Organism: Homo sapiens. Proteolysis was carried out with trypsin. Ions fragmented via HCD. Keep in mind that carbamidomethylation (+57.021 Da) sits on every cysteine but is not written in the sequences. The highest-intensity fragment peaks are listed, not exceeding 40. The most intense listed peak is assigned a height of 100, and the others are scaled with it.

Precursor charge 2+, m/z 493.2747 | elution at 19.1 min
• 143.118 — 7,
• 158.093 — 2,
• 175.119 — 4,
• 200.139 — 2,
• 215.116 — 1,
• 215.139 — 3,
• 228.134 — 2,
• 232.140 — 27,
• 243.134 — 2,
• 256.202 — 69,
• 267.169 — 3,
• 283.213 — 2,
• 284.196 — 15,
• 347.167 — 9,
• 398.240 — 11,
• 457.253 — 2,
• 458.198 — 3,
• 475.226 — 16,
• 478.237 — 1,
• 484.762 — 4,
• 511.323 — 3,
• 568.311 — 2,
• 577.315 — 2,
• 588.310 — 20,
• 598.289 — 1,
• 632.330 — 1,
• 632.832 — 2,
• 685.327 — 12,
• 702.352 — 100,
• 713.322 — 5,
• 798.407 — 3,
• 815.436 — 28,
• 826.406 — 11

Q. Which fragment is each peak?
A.
ion	m/z
y1 +R	175.119
y2 +G	232.140
y3 +D	347.167
y4 +Q	475.226
y5 +L	588.310
y6 +N	702.352
y7 +L	815.436
b2 +(+42.01)-KL	284.196
b3 +N	398.240
b4 +L	511.323
y1-NH3	158.093
y2-NH3	215.116
y4-NH3	458.198
y6-NH3	685.327
y7-NH3	798.407
b2-NH3	267.169
a1	143.118
a2	256.202
precursor-NH3^2+	484.762
internal LN-CO	200.139
internal LN	228.134

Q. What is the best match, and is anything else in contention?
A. (+42.01)-KLNLQDGR (98%)

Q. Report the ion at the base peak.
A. It is y6 at m/z 702.352: the last 6 residues (NLQDGR), charge 1+.